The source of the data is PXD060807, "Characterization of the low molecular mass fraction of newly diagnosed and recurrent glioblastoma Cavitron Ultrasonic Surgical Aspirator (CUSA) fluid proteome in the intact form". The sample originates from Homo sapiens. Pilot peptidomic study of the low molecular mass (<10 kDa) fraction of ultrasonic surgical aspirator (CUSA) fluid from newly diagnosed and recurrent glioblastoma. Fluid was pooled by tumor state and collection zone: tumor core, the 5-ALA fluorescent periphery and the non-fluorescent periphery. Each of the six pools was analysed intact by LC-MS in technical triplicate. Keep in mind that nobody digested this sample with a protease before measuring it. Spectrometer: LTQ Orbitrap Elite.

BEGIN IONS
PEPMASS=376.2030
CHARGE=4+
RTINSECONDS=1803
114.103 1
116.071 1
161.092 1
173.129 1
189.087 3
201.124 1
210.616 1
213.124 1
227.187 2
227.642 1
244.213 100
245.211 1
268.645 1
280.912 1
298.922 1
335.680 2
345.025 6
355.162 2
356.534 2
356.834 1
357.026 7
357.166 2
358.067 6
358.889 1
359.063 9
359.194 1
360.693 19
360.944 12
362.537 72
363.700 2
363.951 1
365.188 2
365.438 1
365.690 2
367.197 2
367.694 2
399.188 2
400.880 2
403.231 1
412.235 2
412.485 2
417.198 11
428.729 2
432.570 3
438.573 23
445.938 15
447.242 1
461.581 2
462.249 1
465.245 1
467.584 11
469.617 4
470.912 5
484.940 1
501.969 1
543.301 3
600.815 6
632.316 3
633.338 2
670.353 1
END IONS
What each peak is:
mz,ion
227.642,y4 2+
670.353,y6 +SE
335.680,y6 2+
428.729,y8 2+ +SV
543.301,y10 2+ +TK
362.537,y10 3+
600.815,y11 2+ +D
400.880,y11 3+
438.573,y12 3+ +L
467.584,y13 3+ +S
189.087,b2 +TS
417.198,b4 +LD
399.188,b4-H2O
161.092,a2
Rank 1: TSLDTKSVSEGHLK (prob. 99%)
Elemental formula: C63H108N18O24
Theoretical neutral mass: 1500.7784 Da
Precursor error: +3.0 ppm
Matched intensity: 37%
Bond coverage: 7 of 13
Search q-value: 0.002
Residues the ladder does not order: T5-K6, S7-V8, S9-E10, G11-K14